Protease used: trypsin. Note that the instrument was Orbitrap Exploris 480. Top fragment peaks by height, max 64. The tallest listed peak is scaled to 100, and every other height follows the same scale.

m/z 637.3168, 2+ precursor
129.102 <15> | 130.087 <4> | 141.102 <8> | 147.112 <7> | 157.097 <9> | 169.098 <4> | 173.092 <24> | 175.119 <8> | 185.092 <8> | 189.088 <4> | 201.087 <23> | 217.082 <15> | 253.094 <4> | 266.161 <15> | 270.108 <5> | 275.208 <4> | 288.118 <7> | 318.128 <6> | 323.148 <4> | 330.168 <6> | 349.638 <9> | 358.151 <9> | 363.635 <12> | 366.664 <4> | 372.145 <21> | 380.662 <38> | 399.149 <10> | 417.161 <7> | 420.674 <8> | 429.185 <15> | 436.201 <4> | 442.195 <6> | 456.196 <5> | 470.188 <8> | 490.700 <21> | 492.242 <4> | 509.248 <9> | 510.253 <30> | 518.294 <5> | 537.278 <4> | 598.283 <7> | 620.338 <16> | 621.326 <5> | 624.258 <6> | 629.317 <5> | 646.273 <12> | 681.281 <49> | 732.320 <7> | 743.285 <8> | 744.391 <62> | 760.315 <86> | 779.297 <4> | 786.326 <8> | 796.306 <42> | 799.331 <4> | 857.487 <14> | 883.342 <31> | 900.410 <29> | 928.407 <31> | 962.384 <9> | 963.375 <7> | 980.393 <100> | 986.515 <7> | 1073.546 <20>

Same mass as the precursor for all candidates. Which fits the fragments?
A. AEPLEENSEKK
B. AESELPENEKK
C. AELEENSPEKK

B

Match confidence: 0.99
Assignments: 129.10 is y(1)-H2O; 130.09 is y(1)-NH3; 147.11 is y(1); 173.09 is a(2); 201.09 is b(2); 270.11 is b(3)-H2O; 275.21 is y(2); 288.12 is b(3); 330.17 is SEL internal; 399.15 is b(4)-H2O; 417.16 is b(4); 470.19 is PENE internal; 518.29 is y(4); 537.28 is y(9)++; 598.28 is PENEK internal; 629.32 is y(5)-H2O; 744.39 is y(6); 986.52 is y(8); 1073.55 is y(9)